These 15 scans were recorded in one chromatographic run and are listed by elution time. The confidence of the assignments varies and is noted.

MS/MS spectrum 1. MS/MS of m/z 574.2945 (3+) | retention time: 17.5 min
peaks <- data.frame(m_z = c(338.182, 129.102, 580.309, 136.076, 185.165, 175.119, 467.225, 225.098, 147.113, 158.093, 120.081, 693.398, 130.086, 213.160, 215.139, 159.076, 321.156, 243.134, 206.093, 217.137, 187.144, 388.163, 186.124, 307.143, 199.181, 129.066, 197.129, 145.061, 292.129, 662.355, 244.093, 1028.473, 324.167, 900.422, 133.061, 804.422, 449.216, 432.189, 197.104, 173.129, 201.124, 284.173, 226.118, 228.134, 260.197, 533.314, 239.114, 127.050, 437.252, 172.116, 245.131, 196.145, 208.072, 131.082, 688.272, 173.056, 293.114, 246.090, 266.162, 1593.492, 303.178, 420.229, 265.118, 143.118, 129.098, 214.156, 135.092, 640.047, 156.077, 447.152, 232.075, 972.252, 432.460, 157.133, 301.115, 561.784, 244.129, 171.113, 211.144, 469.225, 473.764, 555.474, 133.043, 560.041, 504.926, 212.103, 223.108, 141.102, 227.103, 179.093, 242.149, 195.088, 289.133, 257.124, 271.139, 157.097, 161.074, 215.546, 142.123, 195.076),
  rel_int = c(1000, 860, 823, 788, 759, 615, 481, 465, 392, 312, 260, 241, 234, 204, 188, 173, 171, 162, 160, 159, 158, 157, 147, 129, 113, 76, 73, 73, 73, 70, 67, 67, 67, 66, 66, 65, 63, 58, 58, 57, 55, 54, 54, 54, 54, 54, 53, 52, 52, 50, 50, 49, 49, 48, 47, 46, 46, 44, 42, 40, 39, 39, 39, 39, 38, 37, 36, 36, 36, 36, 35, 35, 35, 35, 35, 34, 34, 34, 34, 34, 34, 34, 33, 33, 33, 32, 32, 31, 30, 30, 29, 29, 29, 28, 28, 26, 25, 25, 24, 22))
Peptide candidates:
1. LVSHYQGDQIIEYR (near certain)
Formula: C77H117N21O24; Precursor mass error: +2.1 ppm; Intensity explained: 58%; Bonds covered: 8 of 13
Fragment ions:
- 136.076: imm. Y
- 145.061: int GD-28
- 158.093: y1-17
- 173.056: int GD
- 175.119: y1
- 185.165: a2
- 197.104: int SH-28
- 213.160: b2
- 214.156: int QI-28
- 215.139: int IE-28
- 225.098: int SH
- 242.149: int QI
- 243.134: int IE
- 244.093: int DQ
- 265.118: int EY-28
- 292.129: int YQ
- 293.114: int EY
- 301.115: int QGD
- 321.156: y2-17
- 324.167: int VSH
- 338.182: y2
- 388.163: int SHY
- 437.252: b4
- 449.216: y3-18
- 467.225: y3
- 580.309: y4
- 693.398: y5
- 804.422: y6-17
- 900.422: b8
- 1028.473: b9

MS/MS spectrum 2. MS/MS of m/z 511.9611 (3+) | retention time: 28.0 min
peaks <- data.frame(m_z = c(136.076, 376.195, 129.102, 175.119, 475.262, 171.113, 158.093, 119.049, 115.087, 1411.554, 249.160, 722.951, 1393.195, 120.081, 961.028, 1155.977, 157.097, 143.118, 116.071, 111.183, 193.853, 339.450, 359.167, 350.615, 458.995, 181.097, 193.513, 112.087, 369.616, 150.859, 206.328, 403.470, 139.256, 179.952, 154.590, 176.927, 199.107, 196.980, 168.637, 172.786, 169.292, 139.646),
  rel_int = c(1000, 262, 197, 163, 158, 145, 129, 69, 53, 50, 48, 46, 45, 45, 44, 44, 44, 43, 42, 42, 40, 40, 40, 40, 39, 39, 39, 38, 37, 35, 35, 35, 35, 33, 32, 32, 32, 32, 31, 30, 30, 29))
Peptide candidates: not identified

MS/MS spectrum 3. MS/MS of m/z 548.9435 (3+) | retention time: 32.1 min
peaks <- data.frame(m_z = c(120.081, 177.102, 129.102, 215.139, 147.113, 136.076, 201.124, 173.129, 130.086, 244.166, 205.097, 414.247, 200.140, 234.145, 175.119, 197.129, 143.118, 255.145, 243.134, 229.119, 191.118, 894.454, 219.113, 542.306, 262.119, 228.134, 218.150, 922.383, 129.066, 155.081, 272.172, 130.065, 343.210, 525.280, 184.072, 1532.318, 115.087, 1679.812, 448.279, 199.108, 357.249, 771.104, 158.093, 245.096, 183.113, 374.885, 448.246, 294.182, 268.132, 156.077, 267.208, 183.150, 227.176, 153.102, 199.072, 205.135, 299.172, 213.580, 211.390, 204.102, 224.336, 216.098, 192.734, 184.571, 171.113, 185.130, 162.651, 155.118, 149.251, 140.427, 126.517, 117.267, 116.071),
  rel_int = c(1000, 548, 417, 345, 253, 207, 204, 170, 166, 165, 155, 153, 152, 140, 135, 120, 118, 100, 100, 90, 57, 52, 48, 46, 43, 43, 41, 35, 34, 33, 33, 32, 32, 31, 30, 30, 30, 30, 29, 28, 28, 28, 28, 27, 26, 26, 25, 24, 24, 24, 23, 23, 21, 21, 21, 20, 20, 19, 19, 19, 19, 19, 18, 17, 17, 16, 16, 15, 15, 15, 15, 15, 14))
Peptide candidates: no reliable match

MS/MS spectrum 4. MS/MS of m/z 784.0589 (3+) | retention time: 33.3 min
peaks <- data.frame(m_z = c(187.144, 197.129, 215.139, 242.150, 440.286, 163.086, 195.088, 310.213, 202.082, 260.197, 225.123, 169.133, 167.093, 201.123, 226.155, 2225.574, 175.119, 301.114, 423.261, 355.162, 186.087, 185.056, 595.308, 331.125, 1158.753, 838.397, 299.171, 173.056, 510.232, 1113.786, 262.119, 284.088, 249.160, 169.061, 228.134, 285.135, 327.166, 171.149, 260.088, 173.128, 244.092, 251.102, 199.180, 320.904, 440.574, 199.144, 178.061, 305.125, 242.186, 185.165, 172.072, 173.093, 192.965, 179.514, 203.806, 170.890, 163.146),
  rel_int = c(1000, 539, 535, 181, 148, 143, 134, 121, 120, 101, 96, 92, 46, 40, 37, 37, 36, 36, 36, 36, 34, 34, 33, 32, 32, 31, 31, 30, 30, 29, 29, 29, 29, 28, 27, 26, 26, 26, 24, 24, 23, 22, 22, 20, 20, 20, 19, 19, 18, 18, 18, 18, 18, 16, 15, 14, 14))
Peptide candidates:
1. ITLQGDSIGHFTLENEGDYIK (very likely)
Formula: C104H160N26O36; Precursor mass error: +2.6 ppm; Intensity explained: 69%; Bonds covered: 5 of 20
Fragment ions:
- 167.093: int GH-28
- 173.056: int GD
- 173.128: int SI-28
- 186.087: int QG
- 187.144: a2
- 195.088: int GH
- 197.129: b2-18
- 201.123: int SI
- 215.139: b2
- 242.150: int LQ
- 242.186: y2-18
- 244.092: int EN
- 260.088: int GDS
- 260.197: y2
- 285.135: int HF
- 299.171: int LQG
- 301.114: int QGD
- 310.213: b3-18
- 423.261: y3
- 595.308: y5
- 838.397: y7

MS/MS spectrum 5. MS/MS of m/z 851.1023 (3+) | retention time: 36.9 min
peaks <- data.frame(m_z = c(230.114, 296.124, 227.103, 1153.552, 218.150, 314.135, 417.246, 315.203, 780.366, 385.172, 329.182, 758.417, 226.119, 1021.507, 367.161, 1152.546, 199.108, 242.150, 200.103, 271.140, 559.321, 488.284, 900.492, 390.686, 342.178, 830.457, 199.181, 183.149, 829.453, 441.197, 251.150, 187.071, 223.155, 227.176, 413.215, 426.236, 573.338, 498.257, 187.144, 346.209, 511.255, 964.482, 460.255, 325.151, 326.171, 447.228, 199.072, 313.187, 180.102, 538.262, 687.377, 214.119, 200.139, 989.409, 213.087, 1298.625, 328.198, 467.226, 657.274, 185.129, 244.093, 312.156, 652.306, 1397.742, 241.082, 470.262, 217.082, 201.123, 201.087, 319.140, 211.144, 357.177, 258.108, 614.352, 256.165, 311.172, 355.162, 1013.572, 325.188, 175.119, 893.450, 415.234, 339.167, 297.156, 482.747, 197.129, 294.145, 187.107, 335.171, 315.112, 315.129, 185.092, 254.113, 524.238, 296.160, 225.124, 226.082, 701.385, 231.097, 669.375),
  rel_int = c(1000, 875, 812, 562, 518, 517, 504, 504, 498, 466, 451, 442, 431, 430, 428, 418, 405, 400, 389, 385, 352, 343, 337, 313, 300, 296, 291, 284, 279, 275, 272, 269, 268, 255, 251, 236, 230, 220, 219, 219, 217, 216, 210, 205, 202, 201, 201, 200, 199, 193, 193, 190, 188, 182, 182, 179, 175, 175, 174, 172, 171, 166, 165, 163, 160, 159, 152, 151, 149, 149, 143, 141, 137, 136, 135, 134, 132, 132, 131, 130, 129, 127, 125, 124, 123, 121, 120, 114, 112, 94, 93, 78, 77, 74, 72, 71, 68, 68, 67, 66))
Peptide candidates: unknown
Some peaks fit a peptide that may have been co-isolated: LIAAGFLPSPSEAPQENESGIEPAK, charge 3, m/z 851.44; its peaks: y2 218.150, b2 227.176, y3 315.203, b6 573.338, y6 614.352, y7 701.385, y12 1298.625

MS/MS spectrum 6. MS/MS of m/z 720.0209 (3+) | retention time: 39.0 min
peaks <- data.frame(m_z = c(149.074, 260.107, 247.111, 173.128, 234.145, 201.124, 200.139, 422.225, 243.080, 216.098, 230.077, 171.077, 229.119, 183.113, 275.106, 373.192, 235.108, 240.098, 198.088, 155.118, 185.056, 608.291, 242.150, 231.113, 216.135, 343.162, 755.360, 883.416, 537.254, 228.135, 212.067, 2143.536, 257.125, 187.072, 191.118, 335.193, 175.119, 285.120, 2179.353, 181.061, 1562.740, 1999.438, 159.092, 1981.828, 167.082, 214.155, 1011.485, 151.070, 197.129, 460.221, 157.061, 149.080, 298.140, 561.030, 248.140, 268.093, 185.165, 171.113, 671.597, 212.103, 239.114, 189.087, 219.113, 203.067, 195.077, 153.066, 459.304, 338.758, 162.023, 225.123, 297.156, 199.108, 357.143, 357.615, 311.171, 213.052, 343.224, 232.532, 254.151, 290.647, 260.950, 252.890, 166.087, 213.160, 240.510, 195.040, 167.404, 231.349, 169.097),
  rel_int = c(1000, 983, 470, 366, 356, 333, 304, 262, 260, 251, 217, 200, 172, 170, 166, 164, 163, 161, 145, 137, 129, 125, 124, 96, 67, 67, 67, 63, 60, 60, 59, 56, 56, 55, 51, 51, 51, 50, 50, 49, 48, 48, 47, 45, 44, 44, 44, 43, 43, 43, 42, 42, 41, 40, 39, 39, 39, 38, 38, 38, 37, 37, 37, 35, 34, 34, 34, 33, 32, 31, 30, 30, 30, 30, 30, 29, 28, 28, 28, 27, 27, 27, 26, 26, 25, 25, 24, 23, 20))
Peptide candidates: unidentified

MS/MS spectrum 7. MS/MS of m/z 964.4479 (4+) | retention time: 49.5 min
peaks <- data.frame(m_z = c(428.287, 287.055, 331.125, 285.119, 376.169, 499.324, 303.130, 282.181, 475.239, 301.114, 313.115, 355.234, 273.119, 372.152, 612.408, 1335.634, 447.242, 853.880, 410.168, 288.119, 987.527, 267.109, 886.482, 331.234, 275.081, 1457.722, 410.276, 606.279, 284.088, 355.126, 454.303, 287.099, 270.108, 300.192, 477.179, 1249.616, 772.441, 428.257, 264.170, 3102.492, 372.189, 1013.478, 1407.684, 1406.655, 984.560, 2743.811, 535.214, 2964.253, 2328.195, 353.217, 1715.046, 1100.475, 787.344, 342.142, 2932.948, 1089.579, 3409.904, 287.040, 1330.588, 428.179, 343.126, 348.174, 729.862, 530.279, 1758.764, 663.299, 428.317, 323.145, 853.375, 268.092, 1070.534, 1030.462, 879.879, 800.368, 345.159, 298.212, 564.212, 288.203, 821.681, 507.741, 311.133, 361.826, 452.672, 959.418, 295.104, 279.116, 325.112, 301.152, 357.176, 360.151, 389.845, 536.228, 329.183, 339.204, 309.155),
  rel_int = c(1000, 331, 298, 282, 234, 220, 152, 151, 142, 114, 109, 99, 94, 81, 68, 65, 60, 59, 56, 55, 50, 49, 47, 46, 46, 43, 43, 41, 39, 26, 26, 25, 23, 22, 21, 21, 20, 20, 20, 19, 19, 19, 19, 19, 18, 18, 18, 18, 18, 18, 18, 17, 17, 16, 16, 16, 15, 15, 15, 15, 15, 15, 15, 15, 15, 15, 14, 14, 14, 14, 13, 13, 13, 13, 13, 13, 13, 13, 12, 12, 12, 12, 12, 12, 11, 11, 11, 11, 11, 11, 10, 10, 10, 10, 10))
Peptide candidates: unknown

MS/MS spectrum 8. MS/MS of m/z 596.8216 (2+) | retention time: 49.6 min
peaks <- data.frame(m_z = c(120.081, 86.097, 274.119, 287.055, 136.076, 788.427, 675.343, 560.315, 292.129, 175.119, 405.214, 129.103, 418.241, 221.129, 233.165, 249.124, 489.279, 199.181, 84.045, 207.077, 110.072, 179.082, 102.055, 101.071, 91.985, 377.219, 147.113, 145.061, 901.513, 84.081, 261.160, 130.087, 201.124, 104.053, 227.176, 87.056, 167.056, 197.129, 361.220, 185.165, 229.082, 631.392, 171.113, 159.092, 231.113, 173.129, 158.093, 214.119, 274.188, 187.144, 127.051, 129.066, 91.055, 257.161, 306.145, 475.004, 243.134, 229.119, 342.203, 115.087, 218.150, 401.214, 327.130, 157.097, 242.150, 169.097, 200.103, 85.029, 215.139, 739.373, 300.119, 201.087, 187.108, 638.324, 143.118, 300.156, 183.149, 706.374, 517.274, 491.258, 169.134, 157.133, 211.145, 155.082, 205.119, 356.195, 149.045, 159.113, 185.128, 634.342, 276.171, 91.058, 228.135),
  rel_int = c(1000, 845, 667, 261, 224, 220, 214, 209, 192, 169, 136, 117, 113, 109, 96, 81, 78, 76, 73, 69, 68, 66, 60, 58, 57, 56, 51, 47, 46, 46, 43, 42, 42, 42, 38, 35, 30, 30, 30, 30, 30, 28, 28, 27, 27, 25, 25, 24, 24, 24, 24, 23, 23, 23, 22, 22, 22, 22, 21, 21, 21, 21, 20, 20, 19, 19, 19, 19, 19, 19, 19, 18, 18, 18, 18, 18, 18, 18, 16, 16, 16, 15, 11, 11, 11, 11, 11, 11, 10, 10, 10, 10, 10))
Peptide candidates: no reliable match

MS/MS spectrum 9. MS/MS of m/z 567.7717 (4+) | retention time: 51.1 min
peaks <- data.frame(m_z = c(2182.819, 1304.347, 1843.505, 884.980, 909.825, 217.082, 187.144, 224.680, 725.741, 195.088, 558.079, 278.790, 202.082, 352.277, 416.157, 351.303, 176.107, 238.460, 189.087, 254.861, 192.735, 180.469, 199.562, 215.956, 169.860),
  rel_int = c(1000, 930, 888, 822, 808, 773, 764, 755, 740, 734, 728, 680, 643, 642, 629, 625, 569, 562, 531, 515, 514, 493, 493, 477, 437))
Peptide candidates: no peptide assigned

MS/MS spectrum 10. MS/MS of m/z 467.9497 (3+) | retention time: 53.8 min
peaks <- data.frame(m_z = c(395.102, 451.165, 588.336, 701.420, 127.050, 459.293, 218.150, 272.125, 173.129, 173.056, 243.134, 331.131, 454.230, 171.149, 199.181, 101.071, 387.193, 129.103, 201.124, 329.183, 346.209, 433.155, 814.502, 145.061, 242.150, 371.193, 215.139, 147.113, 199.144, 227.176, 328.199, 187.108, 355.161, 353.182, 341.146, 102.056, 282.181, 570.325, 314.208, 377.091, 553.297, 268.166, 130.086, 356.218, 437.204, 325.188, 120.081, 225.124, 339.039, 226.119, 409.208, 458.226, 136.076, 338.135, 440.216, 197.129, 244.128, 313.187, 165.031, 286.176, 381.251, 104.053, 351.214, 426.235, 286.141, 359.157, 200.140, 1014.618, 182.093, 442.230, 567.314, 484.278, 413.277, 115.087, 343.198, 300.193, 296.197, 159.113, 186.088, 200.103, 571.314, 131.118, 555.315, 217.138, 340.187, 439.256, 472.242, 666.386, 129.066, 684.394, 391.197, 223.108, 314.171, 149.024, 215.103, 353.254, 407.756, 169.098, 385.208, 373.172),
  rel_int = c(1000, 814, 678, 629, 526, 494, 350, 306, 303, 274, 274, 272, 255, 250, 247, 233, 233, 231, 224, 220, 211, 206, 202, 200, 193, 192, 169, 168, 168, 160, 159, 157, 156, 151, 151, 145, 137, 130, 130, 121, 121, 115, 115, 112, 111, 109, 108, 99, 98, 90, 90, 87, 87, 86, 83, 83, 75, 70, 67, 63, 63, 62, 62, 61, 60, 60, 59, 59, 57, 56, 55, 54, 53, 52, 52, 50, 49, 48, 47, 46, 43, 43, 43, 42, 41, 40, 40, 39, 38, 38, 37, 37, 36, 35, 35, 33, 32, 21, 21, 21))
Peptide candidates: no reliable match

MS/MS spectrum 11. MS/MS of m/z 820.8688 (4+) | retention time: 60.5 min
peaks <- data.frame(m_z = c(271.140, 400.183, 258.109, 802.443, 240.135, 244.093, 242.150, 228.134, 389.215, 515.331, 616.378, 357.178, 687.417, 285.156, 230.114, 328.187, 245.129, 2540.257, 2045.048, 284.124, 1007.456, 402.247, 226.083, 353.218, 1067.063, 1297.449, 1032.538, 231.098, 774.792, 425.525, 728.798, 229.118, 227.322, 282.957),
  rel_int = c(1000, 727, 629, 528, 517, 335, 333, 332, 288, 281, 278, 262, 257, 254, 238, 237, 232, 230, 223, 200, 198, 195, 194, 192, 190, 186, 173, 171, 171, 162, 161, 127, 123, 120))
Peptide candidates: no reliable match

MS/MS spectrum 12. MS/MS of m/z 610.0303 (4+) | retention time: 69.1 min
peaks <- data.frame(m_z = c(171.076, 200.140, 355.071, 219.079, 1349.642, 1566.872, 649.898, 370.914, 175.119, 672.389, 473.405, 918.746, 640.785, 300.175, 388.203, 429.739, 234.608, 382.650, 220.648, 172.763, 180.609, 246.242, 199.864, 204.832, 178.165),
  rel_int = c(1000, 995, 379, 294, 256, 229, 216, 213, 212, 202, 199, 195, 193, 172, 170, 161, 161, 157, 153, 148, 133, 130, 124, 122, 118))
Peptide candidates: unidentified

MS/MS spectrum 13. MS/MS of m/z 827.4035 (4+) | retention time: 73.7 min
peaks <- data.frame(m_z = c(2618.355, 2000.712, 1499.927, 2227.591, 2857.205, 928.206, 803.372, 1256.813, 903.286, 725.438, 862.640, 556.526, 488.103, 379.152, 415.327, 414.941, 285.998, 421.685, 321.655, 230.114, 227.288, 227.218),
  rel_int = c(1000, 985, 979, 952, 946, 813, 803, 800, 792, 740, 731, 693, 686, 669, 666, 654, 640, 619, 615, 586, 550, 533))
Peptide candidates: not identified

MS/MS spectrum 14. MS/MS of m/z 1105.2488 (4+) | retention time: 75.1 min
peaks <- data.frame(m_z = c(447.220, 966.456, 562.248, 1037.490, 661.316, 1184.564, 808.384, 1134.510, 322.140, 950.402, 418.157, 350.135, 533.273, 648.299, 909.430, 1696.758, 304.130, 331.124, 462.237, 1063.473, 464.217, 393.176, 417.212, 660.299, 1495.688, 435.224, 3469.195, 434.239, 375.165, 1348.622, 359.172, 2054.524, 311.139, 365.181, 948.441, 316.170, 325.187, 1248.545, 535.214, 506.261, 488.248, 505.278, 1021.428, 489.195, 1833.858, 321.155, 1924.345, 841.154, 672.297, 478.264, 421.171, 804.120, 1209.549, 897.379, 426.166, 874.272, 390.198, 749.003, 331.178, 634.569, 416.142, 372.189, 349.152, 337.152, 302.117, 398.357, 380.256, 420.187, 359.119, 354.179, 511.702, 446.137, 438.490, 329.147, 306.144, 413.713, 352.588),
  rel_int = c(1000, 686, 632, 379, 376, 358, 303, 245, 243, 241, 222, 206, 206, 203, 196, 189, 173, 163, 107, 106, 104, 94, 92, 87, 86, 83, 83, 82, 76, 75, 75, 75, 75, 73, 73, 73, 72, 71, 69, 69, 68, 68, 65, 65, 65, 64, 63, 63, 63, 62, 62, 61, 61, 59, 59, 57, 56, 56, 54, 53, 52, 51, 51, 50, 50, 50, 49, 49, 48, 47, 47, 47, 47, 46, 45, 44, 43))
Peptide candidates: unidentified

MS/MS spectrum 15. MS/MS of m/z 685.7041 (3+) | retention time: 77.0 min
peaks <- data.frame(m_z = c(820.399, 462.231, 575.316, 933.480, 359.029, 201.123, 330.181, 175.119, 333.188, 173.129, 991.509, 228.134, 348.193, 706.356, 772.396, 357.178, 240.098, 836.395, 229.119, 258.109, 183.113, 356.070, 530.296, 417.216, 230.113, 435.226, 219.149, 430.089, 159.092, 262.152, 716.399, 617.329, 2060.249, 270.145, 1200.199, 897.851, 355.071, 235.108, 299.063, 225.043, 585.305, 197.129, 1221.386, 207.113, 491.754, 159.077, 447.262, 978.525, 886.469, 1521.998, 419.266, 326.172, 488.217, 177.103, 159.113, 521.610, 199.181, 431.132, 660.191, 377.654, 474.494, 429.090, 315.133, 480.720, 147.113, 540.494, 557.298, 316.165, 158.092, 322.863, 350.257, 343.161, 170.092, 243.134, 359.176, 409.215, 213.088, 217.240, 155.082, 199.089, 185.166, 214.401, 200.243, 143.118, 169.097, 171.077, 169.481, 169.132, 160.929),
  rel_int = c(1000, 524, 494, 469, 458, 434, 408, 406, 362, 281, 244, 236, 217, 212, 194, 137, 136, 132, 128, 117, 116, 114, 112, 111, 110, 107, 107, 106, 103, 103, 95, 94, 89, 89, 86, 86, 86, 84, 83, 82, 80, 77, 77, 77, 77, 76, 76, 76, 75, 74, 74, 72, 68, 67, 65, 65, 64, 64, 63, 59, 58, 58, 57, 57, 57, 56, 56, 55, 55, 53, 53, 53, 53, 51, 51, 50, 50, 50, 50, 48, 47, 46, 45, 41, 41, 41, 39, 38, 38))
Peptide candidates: unidentified

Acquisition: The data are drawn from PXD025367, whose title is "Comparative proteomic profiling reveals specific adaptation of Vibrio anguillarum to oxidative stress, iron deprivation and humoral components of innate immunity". Sample origin: Vibrio anguillarum. Cultures in LB with 2% salt (LBs20) at 25°C harvested at several OD600 values or grown in M9va with salmon serum; pellet and secretome separated, bead homogenization, TCA precipitation, trypsin digestion, nanoLC-MS/MS on Ultimate 3000 with Q Exactive. The proteins underwent trypsin digestion. Fragmentation was carried out by HCD, with Q Exactive as the instrument.